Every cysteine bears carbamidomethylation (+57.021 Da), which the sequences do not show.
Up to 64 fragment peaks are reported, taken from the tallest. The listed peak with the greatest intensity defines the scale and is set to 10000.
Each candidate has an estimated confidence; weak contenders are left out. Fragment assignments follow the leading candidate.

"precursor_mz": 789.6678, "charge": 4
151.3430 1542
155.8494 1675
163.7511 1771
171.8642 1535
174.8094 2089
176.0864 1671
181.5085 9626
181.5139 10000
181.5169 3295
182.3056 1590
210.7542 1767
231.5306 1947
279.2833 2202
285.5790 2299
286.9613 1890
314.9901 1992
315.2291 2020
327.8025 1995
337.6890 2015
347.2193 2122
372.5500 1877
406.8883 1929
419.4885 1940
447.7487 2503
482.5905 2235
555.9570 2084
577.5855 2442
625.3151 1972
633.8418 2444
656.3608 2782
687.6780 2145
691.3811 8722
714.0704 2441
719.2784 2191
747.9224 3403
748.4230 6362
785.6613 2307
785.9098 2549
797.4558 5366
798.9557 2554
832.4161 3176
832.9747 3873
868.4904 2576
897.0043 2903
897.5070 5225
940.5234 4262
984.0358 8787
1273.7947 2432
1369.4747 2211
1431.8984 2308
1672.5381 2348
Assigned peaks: 691.3811 (y14++); 747.9224 (y15++); 797.4558 (y16++); 832.9747 (y17++); 868.4904 (y18++); 897.0043 (y19++); 940.5234 (y20++); 984.0358 (y21++); 656.3608 (y21+++); 897.5070 (y19++ iso1)
Leading candidate: LAVEEGLFCGISSGAAVLAAVQVAARPENAGK
Reliability: strong
Modified residues: only the fixed ones | Chemical formula: C137H227N39O44S | Calculated mass: 3154.6445 Da | Mass error: -0.8 ppm | Share of listed intensity explained: 31% | Cleavages seen: 8 of 31 | Observed mass: 3154.642 Da

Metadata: The sample analysed here came from Chlamydomonas reinhardtii. Recorded for this sample: strain: CC-4422 (dhc1b-3, mt+); genotype: dhc1b-3 temperature-sensitive dynein-2 heavy chain mutant; material: cilia; treatment: 34 °C for 10 hours, in situ DSSO cross-linking; medium: Tris-acetate-phosphate (TAP); extract: DSSO cross-linked peptides, size exclusion chromatography fraction; fraction: SEC A4. Digestion protease: trypsin. Run on Orbitrap Eclipse.